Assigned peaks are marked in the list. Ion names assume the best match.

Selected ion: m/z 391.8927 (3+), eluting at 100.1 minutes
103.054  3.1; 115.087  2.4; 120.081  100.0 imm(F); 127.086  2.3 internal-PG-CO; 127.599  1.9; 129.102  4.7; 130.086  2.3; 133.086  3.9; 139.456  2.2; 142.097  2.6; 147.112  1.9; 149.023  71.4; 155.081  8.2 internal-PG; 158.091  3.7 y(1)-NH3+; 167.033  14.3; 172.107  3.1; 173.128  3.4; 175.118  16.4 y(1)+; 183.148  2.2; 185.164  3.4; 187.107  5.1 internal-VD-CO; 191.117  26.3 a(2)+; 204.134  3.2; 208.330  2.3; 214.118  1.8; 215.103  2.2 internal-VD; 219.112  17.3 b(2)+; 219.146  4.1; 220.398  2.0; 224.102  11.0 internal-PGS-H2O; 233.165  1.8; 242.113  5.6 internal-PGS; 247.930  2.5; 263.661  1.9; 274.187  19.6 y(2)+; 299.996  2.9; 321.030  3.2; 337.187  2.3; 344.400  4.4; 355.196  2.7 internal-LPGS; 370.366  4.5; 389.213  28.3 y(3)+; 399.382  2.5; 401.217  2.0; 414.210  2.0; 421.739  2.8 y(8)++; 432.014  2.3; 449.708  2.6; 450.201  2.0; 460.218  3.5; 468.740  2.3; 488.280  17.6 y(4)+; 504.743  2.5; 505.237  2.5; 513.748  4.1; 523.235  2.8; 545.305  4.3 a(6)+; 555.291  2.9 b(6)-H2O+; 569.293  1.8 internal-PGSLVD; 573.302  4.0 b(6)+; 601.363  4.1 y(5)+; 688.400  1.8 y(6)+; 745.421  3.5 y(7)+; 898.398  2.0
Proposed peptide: AFLPGSLVDVR
Confidence: 99%
Could also be: none in contention
Modifications: none | Mass error: +0.8 ppm | From protein: Small ribosomal subunit protein bS1 (rpsA, P0AG69) | Location: 129-139 | Observed mass: 1172.656 Da | Stretches of unproven order: A1-F2

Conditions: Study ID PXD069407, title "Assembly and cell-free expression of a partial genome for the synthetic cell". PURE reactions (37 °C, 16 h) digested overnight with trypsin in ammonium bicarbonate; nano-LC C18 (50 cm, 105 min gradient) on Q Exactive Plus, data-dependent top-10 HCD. Experimental condition: material: cell-free expression reaction (PURE system); time: 16 h at 37 °C; extract: tryptic digest. Protein cleavage by trypsin.